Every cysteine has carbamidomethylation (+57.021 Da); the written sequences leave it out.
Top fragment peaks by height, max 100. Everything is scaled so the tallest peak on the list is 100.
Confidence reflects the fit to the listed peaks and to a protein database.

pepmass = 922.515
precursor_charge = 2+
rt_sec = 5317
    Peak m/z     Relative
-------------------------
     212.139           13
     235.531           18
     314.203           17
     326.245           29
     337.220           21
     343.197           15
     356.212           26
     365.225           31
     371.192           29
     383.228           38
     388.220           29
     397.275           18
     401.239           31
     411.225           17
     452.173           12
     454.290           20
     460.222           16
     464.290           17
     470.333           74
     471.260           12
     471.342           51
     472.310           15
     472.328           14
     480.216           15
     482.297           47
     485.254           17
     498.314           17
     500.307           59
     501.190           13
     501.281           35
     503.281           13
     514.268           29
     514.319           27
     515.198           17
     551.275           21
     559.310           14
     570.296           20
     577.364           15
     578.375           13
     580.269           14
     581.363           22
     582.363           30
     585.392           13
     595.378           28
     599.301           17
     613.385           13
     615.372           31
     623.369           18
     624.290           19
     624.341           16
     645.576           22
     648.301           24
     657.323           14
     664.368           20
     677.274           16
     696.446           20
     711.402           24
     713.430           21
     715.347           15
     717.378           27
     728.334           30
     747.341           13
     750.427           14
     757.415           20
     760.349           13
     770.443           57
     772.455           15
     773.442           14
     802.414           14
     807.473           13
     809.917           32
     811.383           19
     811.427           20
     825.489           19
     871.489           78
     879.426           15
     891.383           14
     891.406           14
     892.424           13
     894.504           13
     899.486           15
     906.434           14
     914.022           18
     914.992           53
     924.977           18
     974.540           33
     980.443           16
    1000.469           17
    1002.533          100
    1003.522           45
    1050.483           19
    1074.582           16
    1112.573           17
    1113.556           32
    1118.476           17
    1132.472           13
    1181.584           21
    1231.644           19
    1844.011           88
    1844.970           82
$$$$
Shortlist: {"ILVSSLTQMTGNEPLLK": 0.99}
Formula: C81H142N20O26S
Theoretical neutral mass: 1843.0125 Da
Matched intensity: 30%
Bond coverage: 8 of 16
Protein match: ATP synthase subunit 5, mitochondrial (atp5, O74479)
Measured neutral mass: 1843.015 Da
Order not fixed by the main ion series: I1-V3, T7-Q8, N12-E13, P14-K17
Labelled peaks: 470.333 is y4, 713.430 is y6, 770.443 is y7, 871.489 is y8, 1002.533 is y9, 1231.644 is y11, 326.245 is b3, 500.307 is b5, 613.385 is b6, 1074.582 is b10, 581.363 is y5-18, 1112.573 is y10-18, 1113.556 is y10-17, 482.297 is b5-18, 595.378 is b6-18, 472.310 is a5, 1844.011 is precursor, 343.197 is int(LTQ)

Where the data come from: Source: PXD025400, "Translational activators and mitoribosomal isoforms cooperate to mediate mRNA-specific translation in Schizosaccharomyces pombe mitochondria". This sample is of Schizosaccharomyces pombe 927 origin. Sample conditions: material: mitochondria; extract: anti-cMyc immunoprecipitate. Enzymatic digestion was performed using trypsin. Note that the instrument was timsTOF Pro.